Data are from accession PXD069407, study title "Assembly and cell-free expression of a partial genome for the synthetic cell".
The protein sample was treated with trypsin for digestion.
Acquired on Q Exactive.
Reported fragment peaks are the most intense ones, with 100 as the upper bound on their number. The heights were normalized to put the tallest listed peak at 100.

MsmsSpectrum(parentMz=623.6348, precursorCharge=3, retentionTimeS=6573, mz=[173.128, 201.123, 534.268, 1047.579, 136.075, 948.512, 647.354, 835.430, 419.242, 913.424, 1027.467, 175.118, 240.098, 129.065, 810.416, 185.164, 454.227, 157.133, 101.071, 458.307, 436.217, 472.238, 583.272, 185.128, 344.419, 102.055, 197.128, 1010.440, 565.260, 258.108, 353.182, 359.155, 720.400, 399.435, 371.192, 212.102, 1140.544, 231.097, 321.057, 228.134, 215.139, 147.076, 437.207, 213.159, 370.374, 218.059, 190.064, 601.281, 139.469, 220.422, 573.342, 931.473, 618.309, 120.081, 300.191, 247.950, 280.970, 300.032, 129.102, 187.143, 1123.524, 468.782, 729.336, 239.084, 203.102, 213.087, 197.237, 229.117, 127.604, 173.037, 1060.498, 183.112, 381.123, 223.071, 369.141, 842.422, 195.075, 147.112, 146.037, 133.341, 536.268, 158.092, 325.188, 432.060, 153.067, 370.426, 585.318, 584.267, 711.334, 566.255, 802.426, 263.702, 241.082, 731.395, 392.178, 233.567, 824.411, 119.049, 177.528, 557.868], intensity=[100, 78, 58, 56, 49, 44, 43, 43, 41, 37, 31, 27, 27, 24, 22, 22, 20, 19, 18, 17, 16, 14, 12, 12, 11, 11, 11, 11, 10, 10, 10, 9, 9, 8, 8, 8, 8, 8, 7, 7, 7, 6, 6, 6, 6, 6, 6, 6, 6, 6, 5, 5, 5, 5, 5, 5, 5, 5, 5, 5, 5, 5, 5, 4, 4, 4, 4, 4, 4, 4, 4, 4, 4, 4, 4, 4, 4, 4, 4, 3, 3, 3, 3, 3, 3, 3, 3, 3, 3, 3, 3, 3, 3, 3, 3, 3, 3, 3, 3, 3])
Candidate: EQLTEQLNCYLDLMR
Match confidence: almost certain
PTMs: none
Elemental formula: C79H129N21O27S2
Calculated monoisotopic mass: 1867.8808 Da
Share of listed intensity explained: 41%
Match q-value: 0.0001
Protein: Glycerol-3-phosphate acyltransferase (plsB, P58130)
Protein positions: 543-557
Order taken from the database: E1-Q2, L13-M14
Peak identities: y4 534.268; immonium Y 136.075; y5 647.354; y3 419.242; y7 913.424; y8 1027.467; y1 175.118; b2-H2O 240.098; y6 810.416; b4-H2O 454.227; immonium Q 101.071; b4 472.238; b5-H2O 583.272; a1 102.055; y8-NH3 1010.440; b2 258.108; b3-H2O 353.182; int(TEQ) 359.155; b3 371.192; y9 1140.544; b5 601.281; y9-NH3 1123.524; b6 729.336; int(NCY) 381.123; b7 842.422; y1-NH3 158.092; b6-H2O 711.334; b2-NH3 241.082; int(YLD) 392.178; b7-H2O 824.411
Looks chimeric with: TVVIDFDIGLR, charge 2, m/z 624.35; its peaks: b2 201.123; b3 300.191; y4 458.307; y6 720.400; y7 835.430; y8 948.512; y9 1047.579